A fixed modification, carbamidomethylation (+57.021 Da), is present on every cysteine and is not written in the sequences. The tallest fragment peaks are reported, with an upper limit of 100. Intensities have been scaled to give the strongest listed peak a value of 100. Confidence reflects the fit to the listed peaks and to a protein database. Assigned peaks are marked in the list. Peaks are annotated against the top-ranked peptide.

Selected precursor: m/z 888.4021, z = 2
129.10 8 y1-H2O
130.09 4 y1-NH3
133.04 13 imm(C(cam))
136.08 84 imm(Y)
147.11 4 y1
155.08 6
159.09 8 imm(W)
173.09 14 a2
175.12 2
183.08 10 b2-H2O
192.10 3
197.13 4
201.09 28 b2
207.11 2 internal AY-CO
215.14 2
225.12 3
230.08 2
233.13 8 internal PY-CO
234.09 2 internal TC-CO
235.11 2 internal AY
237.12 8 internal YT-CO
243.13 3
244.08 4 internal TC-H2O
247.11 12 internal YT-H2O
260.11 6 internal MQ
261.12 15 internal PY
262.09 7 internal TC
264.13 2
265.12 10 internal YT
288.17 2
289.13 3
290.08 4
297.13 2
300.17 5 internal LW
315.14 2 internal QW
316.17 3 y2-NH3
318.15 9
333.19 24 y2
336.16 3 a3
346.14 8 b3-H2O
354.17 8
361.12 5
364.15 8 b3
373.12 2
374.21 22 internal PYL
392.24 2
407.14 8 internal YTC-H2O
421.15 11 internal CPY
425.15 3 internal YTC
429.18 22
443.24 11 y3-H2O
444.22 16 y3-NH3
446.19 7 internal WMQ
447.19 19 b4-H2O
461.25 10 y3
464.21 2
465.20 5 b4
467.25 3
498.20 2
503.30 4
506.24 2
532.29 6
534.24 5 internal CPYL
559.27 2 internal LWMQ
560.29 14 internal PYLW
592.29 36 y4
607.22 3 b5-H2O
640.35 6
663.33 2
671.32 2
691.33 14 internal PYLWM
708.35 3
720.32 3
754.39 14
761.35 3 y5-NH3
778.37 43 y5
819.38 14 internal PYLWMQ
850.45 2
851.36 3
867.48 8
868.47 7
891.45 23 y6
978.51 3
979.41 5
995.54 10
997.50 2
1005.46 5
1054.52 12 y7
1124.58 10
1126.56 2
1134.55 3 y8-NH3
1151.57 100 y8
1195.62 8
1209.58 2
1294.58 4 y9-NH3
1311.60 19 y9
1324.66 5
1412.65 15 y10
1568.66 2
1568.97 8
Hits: {"EAYTCPYLWMQWK": "99%"}
Elemental formula: C84H114N18O21S2; Monoisotopic mass: 1774.7847 Da; Precursor mass error: +2.8 ppm; Cleavages seen: 11 of 12; Source protein: Transforming growth factor-beta-induced protein ig-h3 (A0A3Q0KT37); Location: 28-40; Measured neutral mass: 1774.790 Da

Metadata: The biological material was derived from Schistosoma mansoni. Sample details: material: esophageal fragment; time: adult, 45 days after mouse infection. The proteins had been digested by trypsin.